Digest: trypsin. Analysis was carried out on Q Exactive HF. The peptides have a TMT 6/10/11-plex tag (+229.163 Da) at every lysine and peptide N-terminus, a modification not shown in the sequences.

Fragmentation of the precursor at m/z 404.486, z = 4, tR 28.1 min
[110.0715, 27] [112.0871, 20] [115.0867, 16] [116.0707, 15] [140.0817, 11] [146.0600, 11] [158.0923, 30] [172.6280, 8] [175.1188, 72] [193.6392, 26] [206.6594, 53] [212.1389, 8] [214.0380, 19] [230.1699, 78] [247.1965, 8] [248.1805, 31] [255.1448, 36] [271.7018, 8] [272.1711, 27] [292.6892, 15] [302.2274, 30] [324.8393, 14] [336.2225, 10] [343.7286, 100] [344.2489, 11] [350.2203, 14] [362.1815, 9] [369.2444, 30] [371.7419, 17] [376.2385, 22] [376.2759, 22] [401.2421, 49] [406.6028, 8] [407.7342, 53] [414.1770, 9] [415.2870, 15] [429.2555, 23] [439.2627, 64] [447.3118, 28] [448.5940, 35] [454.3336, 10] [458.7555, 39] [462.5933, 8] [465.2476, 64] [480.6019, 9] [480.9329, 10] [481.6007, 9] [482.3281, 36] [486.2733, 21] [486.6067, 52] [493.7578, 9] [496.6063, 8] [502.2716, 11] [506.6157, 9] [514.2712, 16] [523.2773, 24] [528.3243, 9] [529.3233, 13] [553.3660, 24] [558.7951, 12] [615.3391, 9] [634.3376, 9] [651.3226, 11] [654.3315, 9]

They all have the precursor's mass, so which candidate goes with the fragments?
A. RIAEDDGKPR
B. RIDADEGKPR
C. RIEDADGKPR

Choice A, RIAEDDGKPR. b and y ions matched to peaks: 14 for A, 9 for B and 11 for C.

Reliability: very high, 99%
Fragment matches:
| m/z | ion |
|---|---|
| 175.1188 | y1 |
| 272.1711 | y2 |
| 343.7286 | y4(2+) |
| 401.2421 | y5(2+) |
| 458.7555 | y6(2+) |
| 523.2773 | y7(2+) |
| 558.7951 | y8(2+) |
| 615.3391 | y9(2+) |
| 193.6392 | b1(2+) |
| 350.2203 | b4(2+) |
| 407.7342 | b5(2+) |
| 465.2476 | b6(2+) |
| 493.7578 | b7(2+) |
| 448.5940 | b8(3+) |
| 158.0923 | y1-NH3 |
| 255.1448 | y2-NH3 |
| 514.2712 | y7-H2O(2+) |
| 482.3281 | b2-NH3 |
| 553.3660 | b3-NH3 |
| 415.2870 | int GK |
| 112.0871 | immonium R-NH3 |
| 230.1699 | intact tag |